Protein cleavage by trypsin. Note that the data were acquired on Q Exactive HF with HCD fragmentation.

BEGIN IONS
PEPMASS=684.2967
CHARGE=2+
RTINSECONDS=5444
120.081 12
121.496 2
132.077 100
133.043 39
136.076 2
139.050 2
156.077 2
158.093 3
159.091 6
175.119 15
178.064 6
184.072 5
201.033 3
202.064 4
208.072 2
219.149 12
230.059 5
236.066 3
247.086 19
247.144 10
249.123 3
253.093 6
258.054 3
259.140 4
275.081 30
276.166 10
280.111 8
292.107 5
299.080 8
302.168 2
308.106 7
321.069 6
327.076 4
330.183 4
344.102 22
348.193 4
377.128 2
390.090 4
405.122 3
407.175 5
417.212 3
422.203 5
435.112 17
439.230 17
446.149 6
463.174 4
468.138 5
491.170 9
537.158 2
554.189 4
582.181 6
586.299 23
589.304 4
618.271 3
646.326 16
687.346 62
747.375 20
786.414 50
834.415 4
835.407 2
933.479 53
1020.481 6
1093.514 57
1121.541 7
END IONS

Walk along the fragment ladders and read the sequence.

Precursor at m/z 684.2967 and 2+, hence neutral mass 1366.579 Da.

y series read C-terminus first; origin at water plus a proton (19.018):
y1 175.119: +156.101 = R
y2 276.166: +101.047 = T
y3 439.230: +163.064 = Y
y4 586.299: +147.069 = F
y5 687.346: +101.047 = T
y6 786.414: +99.068 = V
y7 933.479: +147.065 = F
y8 1093.514: +160.035 = C(+57.02)
Final y -> MH+: 274.07 = possibly C(+57.02) + N

From the N-terminus, the b series, with one proton (1.007) as its origin:
b2 275.081: +274.074 = possibly C(+57.02) + N
b3 435.112: +160.031 = C(+57.02)
b4 582.181: +147.069 = F

What the steps support is {274.074}C[Carbamidomethyl]FVTFYTR; they leave the rest open.

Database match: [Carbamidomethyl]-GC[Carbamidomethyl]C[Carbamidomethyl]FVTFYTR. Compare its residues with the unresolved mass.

- [Carbamidomethyl]-GC[Carbamidomethyl]: calculated 274.074, observed 274.074
The peptide's calculated mass is 1366.580 Da.

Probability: 0.85
Peak annotations: 687.346 (y5), 1093.514 (y8), 933.479 (y7), 786.414 (y6), 133.043 (C(cam) immonium), 275.081 (b2), 586.299 (y4), 247.086 (a2), 439.230 (y3), 435.112 (b3), 175.119 (y1), 120.081 (F immonium), 219.149 (int. FV-CO), 247.144 (int. FV), 276.166 (y2), 280.111 (int. C[Carbamidomethyl]F-CO), 308.106 (int. C[Carbamidomethyl]F), 321.069 (int. C[Carbamidomethyl]C[Carbamidomethyl]), 582.181 (b4), 468.138 (int. C[Carbamidomethyl]C[Carbamidomethyl]F), 422.203 (y3-NH3), 407.175 (int. C[Carbamidomethyl]FV), 259.140 (y2-NH3), 348.193 (int. FVT), 330.183 (int. FVT-H2O), 249.123 (int. TF), 158.093 (y1-NH3), 618.271 (y9-H2O++), 136.076 (Y immonium)